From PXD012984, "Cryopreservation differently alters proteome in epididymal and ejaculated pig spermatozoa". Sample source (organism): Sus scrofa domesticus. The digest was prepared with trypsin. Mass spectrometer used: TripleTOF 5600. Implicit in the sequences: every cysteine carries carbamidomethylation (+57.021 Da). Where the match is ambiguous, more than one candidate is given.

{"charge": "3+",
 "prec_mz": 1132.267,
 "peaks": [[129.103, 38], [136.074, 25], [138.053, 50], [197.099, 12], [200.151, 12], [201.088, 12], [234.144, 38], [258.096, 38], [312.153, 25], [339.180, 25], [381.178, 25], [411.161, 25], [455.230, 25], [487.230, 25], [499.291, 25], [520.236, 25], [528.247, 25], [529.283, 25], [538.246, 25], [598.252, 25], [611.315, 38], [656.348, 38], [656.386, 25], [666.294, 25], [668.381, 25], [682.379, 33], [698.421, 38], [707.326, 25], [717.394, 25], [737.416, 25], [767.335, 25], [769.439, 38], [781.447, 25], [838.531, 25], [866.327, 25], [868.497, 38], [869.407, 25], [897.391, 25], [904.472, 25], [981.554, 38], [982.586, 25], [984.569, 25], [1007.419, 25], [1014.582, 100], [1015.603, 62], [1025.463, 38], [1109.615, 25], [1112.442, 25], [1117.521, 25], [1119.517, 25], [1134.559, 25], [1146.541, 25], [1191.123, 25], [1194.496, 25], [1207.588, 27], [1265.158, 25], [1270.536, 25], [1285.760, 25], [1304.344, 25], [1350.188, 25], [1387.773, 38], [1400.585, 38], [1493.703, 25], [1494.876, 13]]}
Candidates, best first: {"VLKEVEAVIPDHCVFASNTSALPISEIAAVSK": "90%"}
PTMs: only the fixed ones
Formula: C151H248N38O48S
Explained intensity: 24%
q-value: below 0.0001
Residues whose order the peaks leave open: V1-E6, P10-A16, S17-T19, S20-A21, P23-V30, S31-K32
Explained peaks: 1014.58: y10, 129.10: y1-H2O, 234.14: y2, 698.42: b6, 769.44: b7, 868.50: b8, 1207.59: y23++, 499.29: y10-NH3++, 904.47: b16++, 1134.56: b21++, 1191.12: b22++, 1285.76: y13